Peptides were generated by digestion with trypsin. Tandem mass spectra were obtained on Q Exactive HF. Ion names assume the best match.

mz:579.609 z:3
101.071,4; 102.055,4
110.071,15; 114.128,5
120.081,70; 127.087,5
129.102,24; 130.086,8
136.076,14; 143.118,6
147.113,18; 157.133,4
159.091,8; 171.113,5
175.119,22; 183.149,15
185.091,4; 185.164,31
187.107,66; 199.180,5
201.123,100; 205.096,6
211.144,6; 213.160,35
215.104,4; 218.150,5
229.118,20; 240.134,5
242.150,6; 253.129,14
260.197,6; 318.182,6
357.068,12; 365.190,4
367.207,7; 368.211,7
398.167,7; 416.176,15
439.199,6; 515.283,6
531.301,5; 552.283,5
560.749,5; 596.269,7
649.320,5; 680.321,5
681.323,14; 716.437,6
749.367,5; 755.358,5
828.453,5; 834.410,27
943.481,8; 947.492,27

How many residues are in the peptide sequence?
Length: 16 residues.

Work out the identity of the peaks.
147.113 y1+ +K, 218.150 y2+ +A, 680.321 y6+, 560.749 y10++, 596.269 y11++ +A, 681.323 y13++ +GL, 229.118 b2+ +DL, 129.102 y1-H2O+, 130.086 y1-NH3+, 649.320 y13-CH4SO++, 201.123 a2+, 242.150 internal-GLA, 318.182 internal-LFG, 102.055 immonium E, 110.071 immonium H, 120.081 immonium F

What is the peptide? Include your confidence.
DLFGLASSEHDLSM(ox)AK
How sure: 99%
Other possibilities: nothing close

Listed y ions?
y1, y2, y6, y10, y11 and y13.